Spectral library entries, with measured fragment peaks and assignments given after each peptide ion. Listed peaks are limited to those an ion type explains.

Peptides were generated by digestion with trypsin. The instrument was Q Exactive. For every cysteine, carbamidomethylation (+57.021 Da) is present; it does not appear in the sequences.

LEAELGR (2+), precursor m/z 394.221
102.056; 3084 <imm(E)>
158.093; 1685 <y1-NH3>
175.120; 2184 <y1>
215.115; 1271 <y2-NH3>
215.139; 6722 <a2>
232.141; 1135 <y2>
243.134; 2400 <b2>
328.199; 1712 <y3-NH3>
345.226; 3253 <y3>
474.268; 1059 <y4>
545.305; 10000 <y5>
656.333; 1029 <y6-H2O>
674.349; 4663 <y6>
Reliability: very high, 99%